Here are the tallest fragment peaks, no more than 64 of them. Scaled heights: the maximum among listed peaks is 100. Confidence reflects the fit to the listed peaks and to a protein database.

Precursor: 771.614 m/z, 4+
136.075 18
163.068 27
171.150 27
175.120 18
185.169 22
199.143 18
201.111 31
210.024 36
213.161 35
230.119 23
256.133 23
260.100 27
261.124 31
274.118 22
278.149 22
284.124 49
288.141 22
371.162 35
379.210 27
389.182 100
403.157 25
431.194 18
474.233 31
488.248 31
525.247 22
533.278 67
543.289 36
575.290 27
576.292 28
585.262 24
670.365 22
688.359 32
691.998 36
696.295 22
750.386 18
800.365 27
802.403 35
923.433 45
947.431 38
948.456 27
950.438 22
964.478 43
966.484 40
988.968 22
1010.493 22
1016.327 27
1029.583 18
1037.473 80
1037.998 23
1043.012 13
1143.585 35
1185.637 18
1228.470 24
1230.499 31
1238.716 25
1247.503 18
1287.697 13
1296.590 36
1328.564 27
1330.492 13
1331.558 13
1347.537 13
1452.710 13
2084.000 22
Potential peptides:
- VVIC[+57.0215]APSPDAPMFVM[+15.9949]GVNEKDYNPGTMK (probable)
Modified residues: carbamidomethylation on C4 and oxidation on M15
Intensity explained: 29%
Bond coverage: 9 of 27
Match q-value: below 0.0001
Ions assigned:
136.08 → imm. Y
171.15 → a2
199.14 → b2
261.12 → y2-17
278.15 → y2
284.12 → internal PDA
533.28 → y5
543.29 → b5
692.00 → y18^3
800.37 → y14^2
923.43 → y16^2
988.97 → y17^2
1010.49 → b10
1037.47 → y18^2
1296.59 → y11

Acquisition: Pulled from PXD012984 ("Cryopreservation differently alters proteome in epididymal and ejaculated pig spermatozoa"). Biological source: Sus scrofa domesticus. The sample: material: spermatozoa. Cleaved with trypsin. Acquired on TripleTOF 5600.